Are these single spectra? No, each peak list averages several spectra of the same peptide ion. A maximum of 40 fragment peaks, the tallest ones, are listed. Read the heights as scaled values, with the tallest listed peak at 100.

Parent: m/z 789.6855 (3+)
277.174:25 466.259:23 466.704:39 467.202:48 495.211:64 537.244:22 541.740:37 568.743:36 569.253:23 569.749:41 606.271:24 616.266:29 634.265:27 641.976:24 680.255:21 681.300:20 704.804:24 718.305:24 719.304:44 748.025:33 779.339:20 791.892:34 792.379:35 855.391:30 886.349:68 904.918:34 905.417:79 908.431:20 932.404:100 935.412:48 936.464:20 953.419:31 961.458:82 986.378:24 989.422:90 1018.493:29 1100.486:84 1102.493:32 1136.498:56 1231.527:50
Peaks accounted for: 466.704 y8++, 495.211 y9++, 541.740 b10-H2O++, 568.743 y10++, 569.253 y10++ iso1, 606.271 b6, 616.266 b11++, 634.265 y11++, 681.300 b12-NH3++, 718.305 b13++, 932.404 y8, 935.412 b9-H2O, 953.419 b9, 989.422 y9, 1100.486 b10, 1136.498 y10, 1231.527 b11
Match: KFGGDTPYSFMFGPDIC(+57.02)GDQK
Assignment confidence: high
Molecular formula: C106H151N25O33S2 | Matched intensity: 49% | Cleavages seen: 6 of 20 | Residues the ladder does not order: K1-T6, P7-S9, P14-K21

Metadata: Sample source (organism): Zea mays. Precursor fragmentation: CID.